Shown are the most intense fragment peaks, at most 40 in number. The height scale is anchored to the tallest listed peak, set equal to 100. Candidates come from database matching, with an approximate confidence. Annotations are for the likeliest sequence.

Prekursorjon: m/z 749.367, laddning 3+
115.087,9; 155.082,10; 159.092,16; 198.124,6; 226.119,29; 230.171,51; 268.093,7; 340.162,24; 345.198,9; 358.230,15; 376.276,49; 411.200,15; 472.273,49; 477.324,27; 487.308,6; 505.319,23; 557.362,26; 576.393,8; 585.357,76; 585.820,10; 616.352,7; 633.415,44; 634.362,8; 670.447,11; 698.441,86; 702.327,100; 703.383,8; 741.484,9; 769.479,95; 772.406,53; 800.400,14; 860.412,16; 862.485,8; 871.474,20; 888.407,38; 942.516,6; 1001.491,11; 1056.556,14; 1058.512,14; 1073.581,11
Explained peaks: 376.276 [y1 +K(tmt)], 505.319 [y2 +E], 634.362 [y3 +E], 358.230 [b1 +(tmt)-Q], 472.273 [b2 +N], 585.357 [b3 +L], 698.441 [b4 +L], 769.479 [b5 +A], 487.308 [y2-H2O], 616.352 [y3-H2O], 703.383 [y4-H3PO4], 557.362 [a3], 670.447 [a4], 741.484 [a5], 198.124 [int. PQ-CO], 226.119 [int. PQ], 340.162 [int. PQN], 411.200 [int. APQN], 230.171 [tag ion]
Candidate sequences:
#1 (tmt)-QNLLAPQNAVS(ph)S(ph)EEK(tmt) | high, 99%
Modified residues: a TMT 6/10/11-plex tag on the N-terminus, phosphorylation on S11, phosphorylation on S12 and a TMT 6/10/11-plex tag on K15; Molecular formula: C84[13C]8H156N22[15N]2O36P2; Monoisotopic mass: 2245.0798 Da; Bond coverage: 8 of 14; Protein's organism: Mus musculus; Residues the ladder does not order: P6-S12

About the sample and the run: Sample species: Mus musculus. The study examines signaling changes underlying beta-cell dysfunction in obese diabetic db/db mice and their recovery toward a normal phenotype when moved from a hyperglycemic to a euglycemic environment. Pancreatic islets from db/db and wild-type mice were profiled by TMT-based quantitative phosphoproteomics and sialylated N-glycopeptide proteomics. Recorded for this sample: strain: C57BL/6J; material: pancreatic islets.